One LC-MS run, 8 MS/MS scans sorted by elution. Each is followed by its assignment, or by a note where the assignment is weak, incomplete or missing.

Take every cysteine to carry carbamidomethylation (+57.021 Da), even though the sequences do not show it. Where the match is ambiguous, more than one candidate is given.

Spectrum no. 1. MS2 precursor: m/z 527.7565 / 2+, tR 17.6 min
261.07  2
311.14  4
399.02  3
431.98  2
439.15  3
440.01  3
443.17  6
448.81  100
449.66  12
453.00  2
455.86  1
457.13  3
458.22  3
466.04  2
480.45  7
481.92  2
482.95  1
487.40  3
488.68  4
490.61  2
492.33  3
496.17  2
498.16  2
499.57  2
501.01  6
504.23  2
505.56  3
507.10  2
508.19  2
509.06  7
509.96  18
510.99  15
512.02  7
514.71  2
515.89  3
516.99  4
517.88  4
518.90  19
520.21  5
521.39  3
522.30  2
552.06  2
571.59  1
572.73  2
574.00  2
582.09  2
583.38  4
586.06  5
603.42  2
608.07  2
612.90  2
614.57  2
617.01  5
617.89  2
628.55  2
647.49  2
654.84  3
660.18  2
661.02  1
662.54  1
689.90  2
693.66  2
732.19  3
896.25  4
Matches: no reliable match

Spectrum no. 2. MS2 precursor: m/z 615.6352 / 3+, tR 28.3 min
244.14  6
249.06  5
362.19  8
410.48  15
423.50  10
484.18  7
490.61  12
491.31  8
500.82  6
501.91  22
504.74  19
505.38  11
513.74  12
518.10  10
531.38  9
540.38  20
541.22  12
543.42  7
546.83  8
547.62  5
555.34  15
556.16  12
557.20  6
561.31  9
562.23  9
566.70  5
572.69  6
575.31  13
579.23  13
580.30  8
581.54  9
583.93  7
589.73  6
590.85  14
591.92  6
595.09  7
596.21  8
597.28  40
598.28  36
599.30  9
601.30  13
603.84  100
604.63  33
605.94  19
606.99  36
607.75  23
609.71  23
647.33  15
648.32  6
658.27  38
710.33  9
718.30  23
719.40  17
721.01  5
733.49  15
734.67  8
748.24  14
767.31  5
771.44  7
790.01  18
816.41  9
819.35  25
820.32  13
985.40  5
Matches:
1. EHLKEEPYTAEEIEK | near certain
Modifications: none
Precursor error: -0.1 ppm
Backbone bonds with an ion: 8 of 14
Matched peaks:
- y4, 518.10
- y5, 647.33
- y6, 718.30
- y7, 819.35
- y7++, 410.48
- y9++, 540.38
- y12++, 733.49
- y13++, 790.01
- y14+++, 572.69
- b8++, 513.74
- b2-H2O, 249.06
- b3-H2O, 362.19
- b6-H2O, 748.24
- b8-H2O++, 504.74
- b9-H2O++, 555.34
- b10-H2O++, 590.85
- precursor-H2O+++, 609.71
- y5 isotope, 648.32
- y7 isotope, 820.32

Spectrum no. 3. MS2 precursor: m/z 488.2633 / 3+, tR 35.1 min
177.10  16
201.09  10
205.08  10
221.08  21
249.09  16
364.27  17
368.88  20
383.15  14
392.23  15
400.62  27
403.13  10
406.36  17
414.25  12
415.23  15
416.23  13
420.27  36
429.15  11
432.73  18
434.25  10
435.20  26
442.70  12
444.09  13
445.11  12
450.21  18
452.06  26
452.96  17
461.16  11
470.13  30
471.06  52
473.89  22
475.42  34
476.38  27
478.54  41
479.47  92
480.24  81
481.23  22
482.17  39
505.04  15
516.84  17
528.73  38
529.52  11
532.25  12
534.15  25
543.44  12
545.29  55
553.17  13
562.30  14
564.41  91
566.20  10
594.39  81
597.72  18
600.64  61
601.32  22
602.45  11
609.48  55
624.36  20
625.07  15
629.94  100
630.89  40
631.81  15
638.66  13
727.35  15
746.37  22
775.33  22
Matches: no confident match

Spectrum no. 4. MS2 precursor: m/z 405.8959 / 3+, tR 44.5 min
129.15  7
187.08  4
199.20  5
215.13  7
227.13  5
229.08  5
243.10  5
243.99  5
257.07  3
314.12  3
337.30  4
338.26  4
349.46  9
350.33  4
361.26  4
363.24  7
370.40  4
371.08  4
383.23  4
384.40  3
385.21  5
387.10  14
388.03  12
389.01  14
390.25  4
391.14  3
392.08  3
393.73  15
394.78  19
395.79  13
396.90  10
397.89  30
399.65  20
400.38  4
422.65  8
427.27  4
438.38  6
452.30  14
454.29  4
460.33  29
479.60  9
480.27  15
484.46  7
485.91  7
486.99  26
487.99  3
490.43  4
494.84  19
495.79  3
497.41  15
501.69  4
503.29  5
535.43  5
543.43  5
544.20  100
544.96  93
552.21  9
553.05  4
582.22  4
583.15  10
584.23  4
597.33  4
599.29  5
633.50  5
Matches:
1. KKDNMLLEPK | long shot
Matched peaks:
- y8++, 480.27
- y9++, 544.20
- b8++, 486.99

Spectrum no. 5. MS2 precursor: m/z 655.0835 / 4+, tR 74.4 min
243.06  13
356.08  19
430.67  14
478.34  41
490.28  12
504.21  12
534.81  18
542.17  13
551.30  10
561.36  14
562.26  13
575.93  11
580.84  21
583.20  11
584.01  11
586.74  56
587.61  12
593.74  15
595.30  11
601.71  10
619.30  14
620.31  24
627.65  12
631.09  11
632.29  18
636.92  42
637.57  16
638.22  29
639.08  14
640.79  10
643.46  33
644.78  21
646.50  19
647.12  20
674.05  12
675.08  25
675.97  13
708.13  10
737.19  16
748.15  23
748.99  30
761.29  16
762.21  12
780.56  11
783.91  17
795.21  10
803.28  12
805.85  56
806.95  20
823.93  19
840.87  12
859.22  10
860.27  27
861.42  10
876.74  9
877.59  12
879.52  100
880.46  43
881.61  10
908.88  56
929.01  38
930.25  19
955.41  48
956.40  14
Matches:
1. LKENFEVFDFELTKEDMELIK | near certain
Modifications: none
Precursor error: +0.6 ppm
Backbone bonds with an ion: 4 of 20
Matched peaks:
- y13++, 805.85
- y14++, 879.52
- y14+++, 586.74
- y15++, 929.01
- b5, 632.29
- b6, 761.29
- b7, 860.27
- b7++, 430.67
- b8++, 504.21
- y3-NH3, 356.08
- b4++ or y2-NH3, 243.06
- y6 or y12++, 748.15
- b7 isotope, 861.42

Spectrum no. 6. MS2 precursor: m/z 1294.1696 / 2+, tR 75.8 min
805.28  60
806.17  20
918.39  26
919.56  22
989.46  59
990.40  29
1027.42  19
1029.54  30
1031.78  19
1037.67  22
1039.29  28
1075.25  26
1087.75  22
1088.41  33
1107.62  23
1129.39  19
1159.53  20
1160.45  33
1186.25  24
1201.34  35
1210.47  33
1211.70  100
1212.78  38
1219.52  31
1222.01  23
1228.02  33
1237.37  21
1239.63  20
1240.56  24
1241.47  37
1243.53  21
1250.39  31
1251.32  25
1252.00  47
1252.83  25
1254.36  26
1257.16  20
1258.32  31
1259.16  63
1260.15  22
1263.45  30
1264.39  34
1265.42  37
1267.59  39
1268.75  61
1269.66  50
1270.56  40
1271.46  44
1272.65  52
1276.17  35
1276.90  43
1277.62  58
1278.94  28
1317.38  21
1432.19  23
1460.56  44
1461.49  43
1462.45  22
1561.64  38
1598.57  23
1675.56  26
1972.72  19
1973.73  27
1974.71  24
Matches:
1. LVDSLSPTVDGADSAAVAITTTDLVR | likely
Matched peaks:
- y7, 805.28
- y8, 918.39
- y9, 989.46
- y10, 1088.41
- y11, 1159.53
- y13, 1317.38
- y17, 1675.56
- y20, 1972.72
- b10, 1027.42
- b17, 1598.57
- y7 isotope, 806.17
- y9 isotope, 990.40
- y20 isotope, 1973.73

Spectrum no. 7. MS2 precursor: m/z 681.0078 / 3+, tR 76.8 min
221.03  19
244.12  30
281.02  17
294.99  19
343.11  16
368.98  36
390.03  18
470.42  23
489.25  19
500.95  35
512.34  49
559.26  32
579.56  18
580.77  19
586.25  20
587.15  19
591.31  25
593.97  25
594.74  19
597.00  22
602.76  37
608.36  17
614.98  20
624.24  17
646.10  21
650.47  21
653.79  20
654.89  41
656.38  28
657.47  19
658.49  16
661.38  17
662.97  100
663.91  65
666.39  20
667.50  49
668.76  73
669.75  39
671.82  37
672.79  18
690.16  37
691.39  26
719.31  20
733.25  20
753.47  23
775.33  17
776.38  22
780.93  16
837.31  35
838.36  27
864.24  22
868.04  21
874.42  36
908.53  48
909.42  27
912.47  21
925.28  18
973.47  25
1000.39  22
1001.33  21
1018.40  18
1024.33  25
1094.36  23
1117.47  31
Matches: unknown

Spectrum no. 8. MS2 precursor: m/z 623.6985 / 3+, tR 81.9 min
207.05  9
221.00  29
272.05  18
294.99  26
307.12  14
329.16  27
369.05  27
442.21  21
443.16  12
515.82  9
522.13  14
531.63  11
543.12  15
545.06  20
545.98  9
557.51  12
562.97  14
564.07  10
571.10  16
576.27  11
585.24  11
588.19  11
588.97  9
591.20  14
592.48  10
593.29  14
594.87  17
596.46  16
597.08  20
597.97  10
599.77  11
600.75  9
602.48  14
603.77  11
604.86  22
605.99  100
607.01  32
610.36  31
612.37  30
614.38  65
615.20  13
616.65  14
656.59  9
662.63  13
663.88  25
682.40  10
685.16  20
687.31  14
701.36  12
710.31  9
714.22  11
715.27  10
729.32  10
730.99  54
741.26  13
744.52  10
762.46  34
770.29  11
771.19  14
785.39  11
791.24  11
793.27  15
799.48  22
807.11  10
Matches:
1. AGKDVVSSLVSGLLTIGPR | likely
Matched peaks:
- y2, 272.05
- y3, 329.16
- y4, 442.21
- y5, 543.12
- y16++, 807.11
- b11++, 522.13
- b14++, 663.88
- b16++, 771.19
- b17++, 799.48

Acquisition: Proteolytic enzyme: trypsin. The spectra were recorded with CID fragmentation. Fragments were measured at unit resolution, so match them within 0.5 m/z.